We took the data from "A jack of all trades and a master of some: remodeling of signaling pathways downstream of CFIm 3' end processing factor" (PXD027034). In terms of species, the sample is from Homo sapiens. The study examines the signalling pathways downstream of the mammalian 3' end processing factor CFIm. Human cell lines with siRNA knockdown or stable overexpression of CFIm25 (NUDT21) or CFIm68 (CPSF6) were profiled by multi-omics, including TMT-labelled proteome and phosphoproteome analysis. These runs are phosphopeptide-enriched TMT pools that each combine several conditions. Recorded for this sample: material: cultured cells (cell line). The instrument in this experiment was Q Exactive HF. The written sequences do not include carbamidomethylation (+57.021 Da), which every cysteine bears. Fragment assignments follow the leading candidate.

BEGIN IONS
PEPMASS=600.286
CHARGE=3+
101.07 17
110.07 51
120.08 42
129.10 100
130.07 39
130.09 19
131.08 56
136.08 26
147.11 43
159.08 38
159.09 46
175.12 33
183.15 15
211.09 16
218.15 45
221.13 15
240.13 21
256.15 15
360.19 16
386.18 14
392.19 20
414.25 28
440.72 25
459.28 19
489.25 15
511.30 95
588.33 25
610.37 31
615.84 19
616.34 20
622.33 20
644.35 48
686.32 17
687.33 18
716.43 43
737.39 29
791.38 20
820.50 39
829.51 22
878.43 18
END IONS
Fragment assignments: y1 +K (147.11); y2 +A (218.15); y5 +EQI (588.33); y6 +K (716.43); y7 +L (829.51); y11^2 (615.84); y12^2 +G (644.35); y13^2 +W (737.39); b2 +SA (159.08); y1-H2O (129.10); y1-NH3 (130.09); a2 (131.08); immonium Q (101.07); immonium W (159.09); y11^2 13C (616.34)
Matches:
  SAS[+79.9663]WGSADQLKEQIAK (prob. 0.80)
  S[+79.9663]ASWGSADQLKEQIAK (prob. 0.20)
Taxon: Homo sapiens
Observed mass: 1797.836 Da